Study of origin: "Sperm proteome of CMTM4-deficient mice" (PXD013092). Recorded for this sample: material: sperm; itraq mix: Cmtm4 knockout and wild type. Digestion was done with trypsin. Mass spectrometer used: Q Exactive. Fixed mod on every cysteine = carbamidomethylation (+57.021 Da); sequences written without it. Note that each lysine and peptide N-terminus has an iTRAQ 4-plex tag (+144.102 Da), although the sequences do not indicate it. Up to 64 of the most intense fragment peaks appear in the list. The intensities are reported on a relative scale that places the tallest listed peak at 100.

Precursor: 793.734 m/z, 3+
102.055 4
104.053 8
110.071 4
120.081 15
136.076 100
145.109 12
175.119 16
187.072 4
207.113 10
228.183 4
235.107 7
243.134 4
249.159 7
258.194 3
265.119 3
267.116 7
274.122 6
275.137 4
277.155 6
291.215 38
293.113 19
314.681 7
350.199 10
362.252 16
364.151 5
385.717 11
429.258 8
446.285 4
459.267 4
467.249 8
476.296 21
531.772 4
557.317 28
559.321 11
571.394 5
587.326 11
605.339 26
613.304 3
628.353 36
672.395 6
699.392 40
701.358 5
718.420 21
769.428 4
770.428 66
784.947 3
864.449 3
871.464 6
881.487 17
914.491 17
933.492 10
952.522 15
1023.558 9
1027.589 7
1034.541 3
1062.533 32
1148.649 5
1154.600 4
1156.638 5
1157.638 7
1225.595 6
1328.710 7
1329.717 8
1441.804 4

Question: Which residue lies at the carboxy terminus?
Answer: The residue is lysine (K).

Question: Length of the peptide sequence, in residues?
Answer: 19 residues in total.

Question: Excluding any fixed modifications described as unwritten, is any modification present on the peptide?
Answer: No, none.

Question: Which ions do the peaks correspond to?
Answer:
mz,ion
291.215,y1 +K
362.252,y2 +A
476.296,y3 +N
605.339,y4 +E
718.420,y5 +I
881.487,y6 +Y
952.522,y7 +A
1023.558,y8 +A
1154.600,y9 +M
429.258,b3 +VNA
557.317,b4 +Q
628.353,b5 +A
699.392,b6 +A
770.428,b7 +A
933.492,b8 +Y
1062.533,b9 +E
1225.595,b10 +Y
459.267,y3-17
587.326,y4-18
1034.541,a9
207.113,int. AY-28
235.107,int. AY
243.134,int. IE
249.159,int. YI-28
265.119,int. YE-28
274.122,int. MAA
277.155,int. YI
293.113,int. YE
364.151,int. AYE
102.055,immonium E
104.053,immonium M
136.076,immonium Y
145.109,whole tag

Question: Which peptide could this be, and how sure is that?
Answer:
1. VNAQAAAYEYMAAYIENAK 99%

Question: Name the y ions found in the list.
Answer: y1, y2, y3, y4, y5, y6, y7, y8 and y9.

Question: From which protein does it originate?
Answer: COP9 signalosome complex subunit 5 (Cops5, O35864), residues 107 to 125.